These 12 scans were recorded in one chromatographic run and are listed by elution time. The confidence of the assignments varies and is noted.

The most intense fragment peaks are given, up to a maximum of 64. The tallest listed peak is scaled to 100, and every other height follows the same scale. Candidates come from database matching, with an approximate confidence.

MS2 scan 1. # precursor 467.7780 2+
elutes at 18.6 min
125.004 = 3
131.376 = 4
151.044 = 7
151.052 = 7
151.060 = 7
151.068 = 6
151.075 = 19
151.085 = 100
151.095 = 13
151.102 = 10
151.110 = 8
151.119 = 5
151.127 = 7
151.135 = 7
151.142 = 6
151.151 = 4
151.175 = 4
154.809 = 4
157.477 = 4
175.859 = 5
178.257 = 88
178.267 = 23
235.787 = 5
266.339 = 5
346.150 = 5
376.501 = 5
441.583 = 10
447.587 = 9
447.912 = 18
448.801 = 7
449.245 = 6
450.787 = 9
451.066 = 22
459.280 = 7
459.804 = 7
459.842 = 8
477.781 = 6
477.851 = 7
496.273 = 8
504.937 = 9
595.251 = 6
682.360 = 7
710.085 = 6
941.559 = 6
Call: no peptide assigned
Observed mass: 933.541 Da

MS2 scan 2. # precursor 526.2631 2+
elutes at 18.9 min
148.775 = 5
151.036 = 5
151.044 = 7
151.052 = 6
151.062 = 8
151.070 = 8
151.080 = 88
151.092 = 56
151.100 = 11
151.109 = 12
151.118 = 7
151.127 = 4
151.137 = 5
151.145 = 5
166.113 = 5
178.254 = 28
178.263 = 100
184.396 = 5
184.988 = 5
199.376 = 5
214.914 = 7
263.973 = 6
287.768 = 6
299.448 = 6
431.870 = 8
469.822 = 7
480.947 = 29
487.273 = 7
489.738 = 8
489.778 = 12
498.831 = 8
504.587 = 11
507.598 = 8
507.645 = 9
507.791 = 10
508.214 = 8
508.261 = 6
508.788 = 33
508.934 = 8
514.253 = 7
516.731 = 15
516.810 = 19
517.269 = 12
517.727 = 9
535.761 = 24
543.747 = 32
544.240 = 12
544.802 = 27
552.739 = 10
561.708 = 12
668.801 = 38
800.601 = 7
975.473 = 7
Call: unknown
Observed mass: 1050.512 Da

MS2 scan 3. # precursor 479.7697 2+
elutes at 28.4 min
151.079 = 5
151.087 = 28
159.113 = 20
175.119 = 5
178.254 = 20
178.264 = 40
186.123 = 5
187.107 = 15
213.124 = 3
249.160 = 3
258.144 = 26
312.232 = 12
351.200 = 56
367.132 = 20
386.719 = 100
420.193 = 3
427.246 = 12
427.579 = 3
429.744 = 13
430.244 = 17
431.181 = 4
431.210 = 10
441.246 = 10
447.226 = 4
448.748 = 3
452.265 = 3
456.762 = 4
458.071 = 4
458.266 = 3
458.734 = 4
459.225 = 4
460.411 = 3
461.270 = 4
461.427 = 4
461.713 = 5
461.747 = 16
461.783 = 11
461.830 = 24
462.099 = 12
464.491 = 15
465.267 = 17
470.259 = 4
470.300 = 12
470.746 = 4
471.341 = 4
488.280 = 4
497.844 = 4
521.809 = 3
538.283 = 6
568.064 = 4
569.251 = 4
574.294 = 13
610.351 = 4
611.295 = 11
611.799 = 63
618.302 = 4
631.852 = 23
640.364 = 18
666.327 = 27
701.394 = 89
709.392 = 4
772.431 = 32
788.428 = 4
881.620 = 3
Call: no peptide assigned
Observed mass: 957.525 Da

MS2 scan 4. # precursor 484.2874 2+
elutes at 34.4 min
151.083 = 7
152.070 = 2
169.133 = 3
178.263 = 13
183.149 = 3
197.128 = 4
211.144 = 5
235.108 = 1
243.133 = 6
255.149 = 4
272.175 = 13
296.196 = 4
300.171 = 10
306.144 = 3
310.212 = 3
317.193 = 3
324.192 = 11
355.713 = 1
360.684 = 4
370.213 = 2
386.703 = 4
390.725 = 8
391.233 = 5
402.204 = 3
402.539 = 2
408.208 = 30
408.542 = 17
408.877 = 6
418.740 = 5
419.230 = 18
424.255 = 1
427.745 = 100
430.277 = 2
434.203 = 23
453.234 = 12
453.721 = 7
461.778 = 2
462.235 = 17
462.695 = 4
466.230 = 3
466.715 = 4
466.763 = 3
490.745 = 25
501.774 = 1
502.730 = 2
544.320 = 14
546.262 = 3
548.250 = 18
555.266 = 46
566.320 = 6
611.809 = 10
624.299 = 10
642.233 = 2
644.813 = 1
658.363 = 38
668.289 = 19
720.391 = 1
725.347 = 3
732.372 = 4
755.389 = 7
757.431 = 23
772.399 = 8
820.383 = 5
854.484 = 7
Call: IPVNGGLAAR, probability 95%
Molecular formula: C42H74N14O12
Matched intensity: 34%
Bond coverage: 6 of 9
Protein: Transmembrane protein 126A (TMEM126A, Q9H061)
Observed mass: 966.560 Da
Explained peaks:
151.083 = 7 ?
152.070 = 2 ?
169.133 = 3 ?
178.263 = 13 ?
183.149 = 3 a2
197.128 = 4 ?
211.144 = 5 b2
235.108 = 1 ?
243.133 = 6 ?
255.149 = 4 ?
272.175 = 13 ?
296.196 = 4 ?
300.171 = 10 ?
306.144 = 3 ?
310.212 = 3 b3
317.193 = 3 y3
324.192 = 11 ?
355.713 = 1 ?
360.684 = 4 ?
370.213 = 2 ?
386.703 = 4 ?
390.725 = 8 ?
391.233 = 5 ?
402.204 = 3 ?
402.539 = 2 ?
408.208 = 30 ?
408.542 = 17 ?
408.877 = 6 ?
418.740 = 5 ?
419.230 = 18 y9-NH3 2+
424.255 = 1 b4
427.745 = 100 y9 2+
430.277 = 2 y4
434.203 = 23 ?
453.234 = 12 ?
453.721 = 7 ?
461.778 = 2 ?
462.235 = 17 ?
462.695 = 4 ?
466.230 = 3 ?
466.715 = 4 ?
466.763 = 3 ?
490.745 = 25 ?
501.774 = 1 ?
502.730 = 2 ?
544.320 = 14 y6
546.262 = 3 ?
548.250 = 18 ?
555.266 = 46 ?
566.320 = 6 ?
611.809 = 10 ?
624.299 = 10 ?
642.233 = 2 ?
644.813 = 1 ?
658.363 = 38 y7
668.289 = 19 ?
720.391 = 1 ?
725.347 = 3 ?
732.372 = 4 ?
755.389 = 7 ?
757.431 = 23 y8
772.399 = 8 ?
820.383 = 5 ?
854.484 = 7 y9

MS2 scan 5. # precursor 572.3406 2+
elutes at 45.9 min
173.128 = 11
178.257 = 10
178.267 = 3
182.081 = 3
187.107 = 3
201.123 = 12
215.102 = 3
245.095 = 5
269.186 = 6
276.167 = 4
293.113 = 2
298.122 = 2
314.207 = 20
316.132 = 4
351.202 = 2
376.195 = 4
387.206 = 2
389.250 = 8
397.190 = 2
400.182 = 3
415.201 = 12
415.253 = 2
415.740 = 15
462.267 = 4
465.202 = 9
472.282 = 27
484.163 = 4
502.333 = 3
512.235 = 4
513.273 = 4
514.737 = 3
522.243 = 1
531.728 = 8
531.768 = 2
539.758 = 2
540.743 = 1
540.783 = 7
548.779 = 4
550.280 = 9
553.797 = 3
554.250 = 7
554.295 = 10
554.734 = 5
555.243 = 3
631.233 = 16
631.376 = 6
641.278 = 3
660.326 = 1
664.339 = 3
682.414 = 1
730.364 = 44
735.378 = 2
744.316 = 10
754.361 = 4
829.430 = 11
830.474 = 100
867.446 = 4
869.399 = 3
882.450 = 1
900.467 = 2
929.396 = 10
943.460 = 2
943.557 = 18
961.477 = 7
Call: TVIPATVVTSR, probability 70%
Observed mass: 1142.667 Da
Explained peaks:
173.128 = 11 a2
178.257 = 10 ?
178.267 = 3 ?
182.081 = 3 ?
187.107 = 3 ?
201.123 = 12 b2
215.102 = 3 ?
245.095 = 5 ?
269.186 = 6 ?
276.167 = 4 ?
293.113 = 2 ?
298.122 = 2 ?
314.207 = 20 b3
316.132 = 4 ?
351.202 = 2 ?
376.195 = 4 ?
387.206 = 2 ?
389.250 = 8 ?
397.190 = 2 ?
400.182 = 3 ?
415.201 = 12 ?
415.253 = 2 ?
415.740 = 15 y8 2+
462.267 = 4 y4
465.202 = 9 ?
472.282 = 27 y9 2+
484.163 = 4 ?
502.333 = 3 ?
512.235 = 4 ?
513.273 = 4 ?
514.737 = 3 ?
522.243 = 1 ?
531.728 = 8 ?
531.768 = 2 ?
539.758 = 2 ?
540.743 = 1 ?
540.783 = 7 ?
548.779 = 4 ?
550.280 = 9 ?
553.797 = 3 ?
554.250 = 7 ?
554.295 = 10 ?
554.734 = 5 ?
555.243 = 3 ?
631.233 = 16 ?
631.376 = 6 ?
641.278 = 3 ?
660.326 = 1 ?
664.339 = 3 ?
682.414 = 1 b7
730.364 = 44 ?
735.378 = 2 ?
744.316 = 10 ?
754.361 = 4 ?
829.430 = 11 ?
830.474 = 100 y8
867.446 = 4 ?
869.399 = 3 ?
882.450 = 1 ?
900.467 = 2 ?
929.396 = 10 ?
943.460 = 2 ?
943.557 = 18 y9
961.477 = 7 ?

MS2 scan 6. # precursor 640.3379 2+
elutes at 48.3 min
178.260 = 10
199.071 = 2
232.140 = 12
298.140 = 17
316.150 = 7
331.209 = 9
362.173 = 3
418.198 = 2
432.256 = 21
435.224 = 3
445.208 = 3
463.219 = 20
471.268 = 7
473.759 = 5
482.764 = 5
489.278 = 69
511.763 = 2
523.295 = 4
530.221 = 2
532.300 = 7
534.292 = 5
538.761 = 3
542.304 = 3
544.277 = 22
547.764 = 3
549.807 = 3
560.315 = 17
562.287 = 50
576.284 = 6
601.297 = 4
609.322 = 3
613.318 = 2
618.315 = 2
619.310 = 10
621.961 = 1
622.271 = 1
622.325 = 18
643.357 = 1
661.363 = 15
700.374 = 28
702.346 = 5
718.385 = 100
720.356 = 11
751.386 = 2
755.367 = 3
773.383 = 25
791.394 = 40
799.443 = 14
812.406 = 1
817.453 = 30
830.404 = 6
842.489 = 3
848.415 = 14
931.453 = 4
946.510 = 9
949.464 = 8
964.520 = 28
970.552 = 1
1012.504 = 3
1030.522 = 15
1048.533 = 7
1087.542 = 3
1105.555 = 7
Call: DTVFVGTAGTVGR, probability 99%
Molecular formula: C55H90N16O19
Matched intensity: 90%
Bond coverage: 11 of 12
Protein: Testis-specific Y-encoded-like protein 5 (TSPYL5, Q86VY4)
Observed mass: 1278.661 Da
Explained peaks:
178.260 = 10 ?
199.071 = 2 b2-H2O
232.140 = 12 y2
298.140 = 17 b3-H2O
316.150 = 7 b3
331.209 = 9 y3
362.173 = 3 ?
418.198 = 2 ?
432.256 = 21 y4
435.224 = 3 a4
445.208 = 3 b4-H2O
463.219 = 20 b4
471.268 = 7 y5-H2O
473.759 = 5 y10-H2O 2+
482.764 = 5 y10 2+
489.278 = 69 y5
511.763 = 2 ?
523.295 = 4 y11-H2O 2+
530.221 = 2 ?
532.300 = 7 y11 2+
534.292 = 5 a5
538.761 = 3 ?
542.304 = 3 y6-H2O
544.277 = 22 b5-H2O
547.764 = 3 ?
549.807 = 3 ?
560.315 = 17 y6
562.287 = 50 b5
576.284 = 6 ?
601.297 = 4 b6-H2O
609.322 = 3 ?
613.318 = 2 ?
618.315 = 2 ?
619.310 = 10 b6
621.961 = 1 ?
622.271 = 1 ?
622.325 = 18 ?
643.357 = 1 y7-H2O
661.363 = 15 y7
700.374 = 28 y8-H2O
702.346 = 5 b7-H2O
718.385 = 100 y8
720.356 = 11 b7
751.386 = 2 ?
755.367 = 3 ?
773.383 = 25 b8-H2O
791.394 = 40 b8
799.443 = 14 y9-H2O
812.406 = 1 ?
817.453 = 30 y9
830.404 = 6 b9-H2O
842.489 = 3 ?
848.415 = 14 b9
931.453 = 4 b10-H2O
946.510 = 9 y10-H2O
949.464 = 8 b10
964.520 = 28 y10
970.552 = 1 ?
1012.504 = 3 ?
1030.522 = 15 b11-H2O
1048.533 = 7 b11
1087.542 = 3 b12-H2O
1105.555 = 7 b12

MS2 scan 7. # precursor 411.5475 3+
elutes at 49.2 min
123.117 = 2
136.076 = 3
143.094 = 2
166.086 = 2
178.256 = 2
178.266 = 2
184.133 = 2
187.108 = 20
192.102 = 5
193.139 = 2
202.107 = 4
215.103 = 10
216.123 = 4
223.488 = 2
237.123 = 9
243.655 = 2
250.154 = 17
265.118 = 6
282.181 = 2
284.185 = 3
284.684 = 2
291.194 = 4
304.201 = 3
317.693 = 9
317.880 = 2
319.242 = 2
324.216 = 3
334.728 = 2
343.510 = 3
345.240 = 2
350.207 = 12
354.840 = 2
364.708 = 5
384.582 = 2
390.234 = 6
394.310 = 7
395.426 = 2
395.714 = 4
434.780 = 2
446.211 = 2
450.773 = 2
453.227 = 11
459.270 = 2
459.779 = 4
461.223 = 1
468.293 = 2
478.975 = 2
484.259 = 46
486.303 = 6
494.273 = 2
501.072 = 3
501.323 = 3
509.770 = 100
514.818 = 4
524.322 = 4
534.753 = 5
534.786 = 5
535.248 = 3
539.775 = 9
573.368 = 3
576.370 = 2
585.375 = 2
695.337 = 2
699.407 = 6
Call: no peptide assigned
Observed mass: 1231.621 Da

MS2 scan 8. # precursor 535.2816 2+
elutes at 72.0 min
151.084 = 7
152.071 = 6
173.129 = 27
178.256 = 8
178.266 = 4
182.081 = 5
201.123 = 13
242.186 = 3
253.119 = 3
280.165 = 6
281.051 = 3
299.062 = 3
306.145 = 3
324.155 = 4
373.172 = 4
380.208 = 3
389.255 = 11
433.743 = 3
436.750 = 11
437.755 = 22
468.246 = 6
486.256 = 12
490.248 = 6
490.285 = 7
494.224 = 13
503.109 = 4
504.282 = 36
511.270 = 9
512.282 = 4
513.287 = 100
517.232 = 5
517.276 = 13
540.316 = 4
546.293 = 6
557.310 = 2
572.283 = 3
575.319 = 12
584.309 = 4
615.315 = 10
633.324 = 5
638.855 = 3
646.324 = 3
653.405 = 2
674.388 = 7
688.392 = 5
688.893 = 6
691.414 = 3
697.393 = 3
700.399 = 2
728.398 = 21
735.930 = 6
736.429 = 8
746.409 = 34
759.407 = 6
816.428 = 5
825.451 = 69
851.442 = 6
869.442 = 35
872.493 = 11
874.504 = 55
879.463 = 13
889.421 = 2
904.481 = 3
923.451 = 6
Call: ISPSTFALSF, probability 50%; else ISPSTFLASF, probability 40%
These differ by one swap of neighbours.
Observed mass: 1068.549 Da
Explained peaks (top candidate):
151.084 = 7 ?
152.071 = 6 ?
173.129 = 27 a2
178.256 = 8 ?
178.266 = 4 ?
182.081 = 5 ?
201.123 = 13 b2
242.186 = 3 ?
253.119 = 3 y2
280.165 = 6 b3-H2O
281.051 = 3 ?
299.062 = 3 ?
306.145 = 3 ?
324.155 = 4 ?
373.172 = 4 ?
380.208 = 3 ?
389.255 = 11 ?
433.743 = 3 ?
436.750 = 11 ?
437.755 = 22 ?
468.246 = 6 b5-H2O
486.256 = 12 b5
490.248 = 6 ?
490.285 = 7 ?
494.224 = 13 ?
503.109 = 4 ?
504.282 = 36 ?
511.270 = 9 ?
512.282 = 4 ?
513.287 = 100 ?
517.232 = 5 ?
517.276 = 13 ?
540.316 = 4 ?
546.293 = 6 ?
557.310 = 2 ?
572.283 = 3 ?
575.319 = 12 ?
584.309 = 4 y5
615.315 = 10 b6-H2O
633.324 = 5 b6
638.855 = 3 ?
646.324 = 3 ?
653.405 = 2 ?
674.388 = 7 ?
688.392 = 5 ?
688.893 = 6 ?
691.414 = 3 ?
697.393 = 3 ?
700.399 = 2 ?
728.398 = 21 ?
735.930 = 6 ?
736.429 = 8 ?
746.409 = 34 ?
759.407 = 6 ?
816.428 = 5 ?
825.451 = 69 ?
851.442 = 6 ?
869.442 = 35 y8
872.493 = 11 ?
874.504 = 55 ?
879.463 = 13 ?
889.421 = 2 ?
904.481 = 3 b9
923.451 = 6 ?

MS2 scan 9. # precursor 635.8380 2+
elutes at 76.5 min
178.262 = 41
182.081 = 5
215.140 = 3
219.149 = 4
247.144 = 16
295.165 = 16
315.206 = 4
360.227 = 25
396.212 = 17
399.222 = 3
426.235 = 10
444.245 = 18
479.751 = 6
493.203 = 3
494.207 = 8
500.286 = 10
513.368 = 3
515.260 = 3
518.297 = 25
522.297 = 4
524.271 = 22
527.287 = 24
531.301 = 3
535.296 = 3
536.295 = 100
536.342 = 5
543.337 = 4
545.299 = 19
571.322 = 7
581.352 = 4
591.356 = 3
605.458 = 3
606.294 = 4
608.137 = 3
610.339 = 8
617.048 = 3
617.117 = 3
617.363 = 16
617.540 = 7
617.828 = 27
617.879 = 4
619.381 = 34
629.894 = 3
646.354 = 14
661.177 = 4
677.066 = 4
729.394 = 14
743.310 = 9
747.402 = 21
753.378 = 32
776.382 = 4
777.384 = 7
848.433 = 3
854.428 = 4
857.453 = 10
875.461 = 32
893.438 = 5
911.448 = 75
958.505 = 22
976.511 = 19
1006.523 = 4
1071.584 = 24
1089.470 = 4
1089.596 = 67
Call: VFIGTGATGATLY, probability 99%
Molecular formula: C59H91N13O18
Matched intensity: 53%
Bond coverage: 9 of 12
Protein: Cytochrome c oxidase subunit NDUFA4 (NDUFA4, O00483)
Observed mass: 1269.661 Da
Explained peaks:
178.262 = 41 ?
182.081 = 5 y1
215.140 = 3 internal-TL
219.149 = 4 a2
247.144 = 16 b2
295.165 = 16 y2
315.206 = 4 ?
360.227 = 25 b3
396.212 = 17 y3
399.222 = 3 ?
426.235 = 10 ?
444.245 = 18 ?
479.751 = 6 ?
493.203 = 3 ?
494.207 = 8 ?
500.286 = 10 b5-H2O
513.368 = 3 ?
515.260 = 3 ?
518.297 = 25 b5
522.297 = 4 ?
524.271 = 22 y5
527.287 = 24 ?
531.301 = 3 ?
535.296 = 3 ?
536.295 = 100 ?
536.342 = 5 ?
543.337 = 4 ?
545.299 = 19 ?
571.322 = 7 ?
581.352 = 4 ?
591.356 = 3 ?
605.458 = 3 ?
606.294 = 4 ?
608.137 = 3 ?
610.339 = 8 ?
617.048 = 3 ?
617.117 = 3 ?
617.363 = 16 ?
617.540 = 7 ?
617.828 = 27 ?
617.879 = 4 ?
619.381 = 34 ?
629.894 = 3 ?
646.354 = 14 b7
661.177 = 4 ?
677.066 = 4 ?
729.394 = 14 b8-H2O
743.310 = 9 ?
747.402 = 21 b8
753.378 = 32 y8
776.382 = 4 ?
777.384 = 7 ?
848.433 = 3 ?
854.428 = 4 y9
857.453 = 10 b10-H2O
875.461 = 32 b10
893.438 = 5 y10-H2O
911.448 = 75 y10
958.505 = 22 b11-H2O
976.511 = 19 b11
1006.523 = 4 y11-H2O
1071.584 = 24 b12-H2O
1089.470 = 4 ?
1089.596 = 67 b12

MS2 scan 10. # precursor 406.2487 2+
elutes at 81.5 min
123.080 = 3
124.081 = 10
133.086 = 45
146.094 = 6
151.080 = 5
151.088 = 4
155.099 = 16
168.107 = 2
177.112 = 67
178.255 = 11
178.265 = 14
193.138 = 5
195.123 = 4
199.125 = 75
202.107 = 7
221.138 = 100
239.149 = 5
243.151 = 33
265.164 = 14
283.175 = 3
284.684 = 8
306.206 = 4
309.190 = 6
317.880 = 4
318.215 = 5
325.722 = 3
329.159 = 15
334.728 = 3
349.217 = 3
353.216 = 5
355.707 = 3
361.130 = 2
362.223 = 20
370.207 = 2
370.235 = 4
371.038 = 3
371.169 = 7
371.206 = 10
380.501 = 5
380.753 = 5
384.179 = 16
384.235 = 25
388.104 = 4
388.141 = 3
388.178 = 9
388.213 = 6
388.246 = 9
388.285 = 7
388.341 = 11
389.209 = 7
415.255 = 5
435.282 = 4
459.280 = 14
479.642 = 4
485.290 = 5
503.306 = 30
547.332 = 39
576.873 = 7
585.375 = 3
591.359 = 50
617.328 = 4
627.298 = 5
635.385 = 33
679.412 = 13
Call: unknown
Observed mass: 810.483 Da

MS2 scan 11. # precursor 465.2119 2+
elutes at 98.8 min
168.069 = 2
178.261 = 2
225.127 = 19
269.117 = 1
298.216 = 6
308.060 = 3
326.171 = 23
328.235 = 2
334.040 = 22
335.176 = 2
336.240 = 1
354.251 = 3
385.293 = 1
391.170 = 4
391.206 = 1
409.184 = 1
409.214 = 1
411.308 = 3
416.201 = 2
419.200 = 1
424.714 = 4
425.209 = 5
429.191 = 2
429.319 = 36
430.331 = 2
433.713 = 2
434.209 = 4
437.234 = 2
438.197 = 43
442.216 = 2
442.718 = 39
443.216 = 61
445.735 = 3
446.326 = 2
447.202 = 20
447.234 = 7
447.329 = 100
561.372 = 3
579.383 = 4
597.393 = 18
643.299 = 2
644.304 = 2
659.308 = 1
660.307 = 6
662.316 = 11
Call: no reliable match
Observed mass: 928.409 Da

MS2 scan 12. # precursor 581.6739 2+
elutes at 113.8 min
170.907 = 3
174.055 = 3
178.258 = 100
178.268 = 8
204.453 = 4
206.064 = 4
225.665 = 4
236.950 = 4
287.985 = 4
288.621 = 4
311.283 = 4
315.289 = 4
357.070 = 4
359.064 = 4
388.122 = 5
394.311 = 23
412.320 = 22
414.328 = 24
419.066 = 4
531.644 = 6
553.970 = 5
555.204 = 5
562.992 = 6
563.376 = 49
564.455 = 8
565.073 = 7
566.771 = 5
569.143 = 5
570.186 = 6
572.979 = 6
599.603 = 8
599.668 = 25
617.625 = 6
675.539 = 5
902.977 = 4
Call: not identified
Observed mass: 1161.333 Da

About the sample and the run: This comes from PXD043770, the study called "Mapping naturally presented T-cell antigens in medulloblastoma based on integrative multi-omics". Sampled organism(s): Homo sapiens. Conditions of this sample: material: brain tumor tissue; clinical group: medulloblastoma; extract: HLA class I immunoprecipitation (W6/32). A protease was not used on the sample before the peptides were measured. The spectra come from Orbitrap Fusion Lumos, and fragmentation was by CID.